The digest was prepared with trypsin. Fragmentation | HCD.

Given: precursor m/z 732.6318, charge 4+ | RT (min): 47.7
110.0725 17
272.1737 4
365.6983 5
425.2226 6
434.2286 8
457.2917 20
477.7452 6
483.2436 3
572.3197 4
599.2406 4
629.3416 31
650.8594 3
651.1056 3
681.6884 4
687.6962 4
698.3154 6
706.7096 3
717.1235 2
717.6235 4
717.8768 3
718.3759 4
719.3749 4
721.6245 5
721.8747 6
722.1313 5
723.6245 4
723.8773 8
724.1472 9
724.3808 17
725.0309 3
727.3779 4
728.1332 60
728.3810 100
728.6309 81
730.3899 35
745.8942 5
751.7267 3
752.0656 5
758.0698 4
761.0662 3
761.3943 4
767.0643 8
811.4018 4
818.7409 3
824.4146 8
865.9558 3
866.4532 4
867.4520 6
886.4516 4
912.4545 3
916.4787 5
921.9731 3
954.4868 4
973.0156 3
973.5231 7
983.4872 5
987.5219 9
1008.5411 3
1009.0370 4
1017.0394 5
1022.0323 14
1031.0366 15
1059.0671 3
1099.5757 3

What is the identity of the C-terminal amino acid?
Arginine, R.

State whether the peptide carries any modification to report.
Yes, list cyclisation to pyroglutamate on the N-terminus.

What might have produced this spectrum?
- (-17.03)-QTDRDVITALTHRPWSLSHTGDGKPR 99%

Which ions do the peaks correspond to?
110.07 [imm H] | 272.17 [y_2] | 365.70 [y_7++] | 425.22 [y_8-H2O++] | 434.23 [y_8++] | 457.29 [y_4] | 477.75 [y_9++] | 483.24 [b_9-H2O++] | 572.32 [y_5] | 599.24 [b_5] | 629.34 [y_6] | 650.86 [y_23++++] | 651.11 [y_23++++ iso1] | 687.70 [b_18+++] | 698.32 [b_6] | 719.37 [y_13++] | 728.13 [precursor-H2O++++] | 728.38 [precursor-NH3++++] | 728.63 [precursor-NH3++++ iso1] | 730.39 [y_7] | 745.89 [b_13++] | 767.06 [b_20+++] | 811.40 [b_7] | 824.41 [b_22+++] | 865.96 [y_15++] | 866.45 [y_15++ iso1] | 867.45 [y_8] | 912.45 [b_8] | 916.48 [y_16++] | 921.97 [b_16-H2O++] | 954.49 [y_9] | 973.02 [y_17++] | 973.52 [y_17++ iso1] | 983.49 [b_9] | 987.52 [b_17++] | 1008.54 [y_18++] | 1009.04 [y_18++ iso1] | 1022.03 [b_18-H2O++] | 1031.04 [b_18++] | 1059.07 [y_19++] | 1099.58 [b_19++]